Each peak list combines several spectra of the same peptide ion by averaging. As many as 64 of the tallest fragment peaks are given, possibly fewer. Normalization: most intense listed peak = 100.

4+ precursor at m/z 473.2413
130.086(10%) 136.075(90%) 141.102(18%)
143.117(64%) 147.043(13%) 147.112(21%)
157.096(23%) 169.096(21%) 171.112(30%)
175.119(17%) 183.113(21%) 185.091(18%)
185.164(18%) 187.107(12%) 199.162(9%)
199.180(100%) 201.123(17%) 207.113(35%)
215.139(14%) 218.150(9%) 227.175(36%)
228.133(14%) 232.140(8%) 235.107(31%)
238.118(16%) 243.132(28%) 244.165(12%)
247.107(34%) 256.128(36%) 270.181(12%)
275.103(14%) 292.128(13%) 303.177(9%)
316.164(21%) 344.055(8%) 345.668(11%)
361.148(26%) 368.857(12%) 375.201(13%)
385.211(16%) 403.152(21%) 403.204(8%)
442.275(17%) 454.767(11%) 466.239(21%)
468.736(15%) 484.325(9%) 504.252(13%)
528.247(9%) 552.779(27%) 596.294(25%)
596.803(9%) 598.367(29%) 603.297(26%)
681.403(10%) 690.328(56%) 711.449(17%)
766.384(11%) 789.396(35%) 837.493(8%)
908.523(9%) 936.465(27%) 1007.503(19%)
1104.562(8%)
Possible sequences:
#1 ELFAALN(+0.98)PPFEQQWAK - probable
PTMs: deamidation on N7; Molecular formula: C90H128N20O25; Intensity explained: 13%; Bond coverage: 5 of 15; Protein match: Thiosulfate-binding protein (cysP, P16700); Location: 38-53; Organism: Escherichia coli; Residues whose order the peaks leave open: E1-L2, F3-P9, E11-W14
Identified fragments: 130.086 -> y1-NH3; 147.112 -> y1; 201.123 -> y2-NH3; 215.139 -> a2; 218.150 -> y2; 243.132 -> b2; 468.736 -> y7^2; 789.396 -> y6; 936.465 -> y7

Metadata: The sample was sourced from Escherichia coli. Note that fragmentation was by HCD.